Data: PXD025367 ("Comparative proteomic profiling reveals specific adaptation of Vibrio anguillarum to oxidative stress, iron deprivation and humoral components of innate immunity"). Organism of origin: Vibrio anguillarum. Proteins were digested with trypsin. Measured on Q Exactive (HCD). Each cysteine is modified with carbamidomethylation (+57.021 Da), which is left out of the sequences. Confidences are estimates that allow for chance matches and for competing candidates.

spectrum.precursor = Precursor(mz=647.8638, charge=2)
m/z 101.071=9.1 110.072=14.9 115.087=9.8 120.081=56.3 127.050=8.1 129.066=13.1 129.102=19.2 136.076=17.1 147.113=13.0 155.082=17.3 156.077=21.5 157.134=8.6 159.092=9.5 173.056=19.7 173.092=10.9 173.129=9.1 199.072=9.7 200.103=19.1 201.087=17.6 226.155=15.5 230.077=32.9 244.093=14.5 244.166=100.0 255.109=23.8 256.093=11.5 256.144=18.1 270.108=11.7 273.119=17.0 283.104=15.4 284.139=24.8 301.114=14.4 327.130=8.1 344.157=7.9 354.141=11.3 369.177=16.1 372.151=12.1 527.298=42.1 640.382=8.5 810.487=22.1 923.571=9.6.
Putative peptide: GDGAALGLLPWPK (prob. 99%)
Modified residues: none
Chemical formula: C61H95N15O16
Share of listed intensity explained: 63%
Neutral mass: 1293.713 Da
Residues the ladder does not order: G1-D2, G7-L8, P10-W11
Ions assigned: 147.113 = y1 +K; 244.166 = y2 +P; 527.298 = y4 +PW; 640.382 = y5 +L; 810.487 = y7 +GL; 923.571 = y8 +L; 173.056 = b2 +GD; 230.077 = b3 +G; 301.114 = b4 +A; 372.151 = b5 +A; 129.102 = y1-H2O; 226.155 = y2-H2O; 283.104 = b4-H2O; 354.141 = b5-H2O; 273.119 = a4; 344.157 = a5; 101.071 = internal GA-CO; 129.066 = internal GA; 200.103 = internal GAA; 244.093 = internal DGA; 256.144 = internal PW-CO; 284.139 = internal PW; 159.092 = imm(W)